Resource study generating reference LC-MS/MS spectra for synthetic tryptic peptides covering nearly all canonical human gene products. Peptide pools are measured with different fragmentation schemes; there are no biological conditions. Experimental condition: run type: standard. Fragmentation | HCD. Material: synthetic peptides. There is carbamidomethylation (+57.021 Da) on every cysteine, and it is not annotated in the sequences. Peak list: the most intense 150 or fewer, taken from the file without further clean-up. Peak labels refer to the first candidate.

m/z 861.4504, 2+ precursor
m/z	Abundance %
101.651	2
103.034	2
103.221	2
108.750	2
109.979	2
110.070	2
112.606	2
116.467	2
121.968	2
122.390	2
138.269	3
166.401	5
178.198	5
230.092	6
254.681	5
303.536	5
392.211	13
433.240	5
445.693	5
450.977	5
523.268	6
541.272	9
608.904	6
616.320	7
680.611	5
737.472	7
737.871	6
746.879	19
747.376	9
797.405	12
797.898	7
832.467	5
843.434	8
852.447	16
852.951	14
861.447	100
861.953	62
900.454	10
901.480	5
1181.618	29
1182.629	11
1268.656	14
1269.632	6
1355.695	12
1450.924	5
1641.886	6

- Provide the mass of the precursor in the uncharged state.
  It is 1720.886 Da, since (m/z − 1.00728) × 2 gives that value.

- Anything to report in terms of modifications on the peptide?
  No, none.

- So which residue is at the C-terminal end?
  Lysine, K.

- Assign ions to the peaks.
  - immonium H, 110.070
- y4, 392.211
- b5-H2O, 523.268
- b5, 541.272
- b12(2+), 616.320
- y15-H2O(2+), 737.871
- y15(2+), 746.879
- y15(2+) isotope, 747.376
- y16(2+), 797.405
- p-H2O(2+), 852.447
- p-H2O(2+) isotope, 852.951
- p(2+), 861.447
- p(2+) isotope, 861.953
- y9, 900.454
- y12, 1181.618
- y12 isotope, 1182.629
- y13, 1268.656
- y14, 1355.695

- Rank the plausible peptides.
  KTHSSPALSQGHVTGSK 99%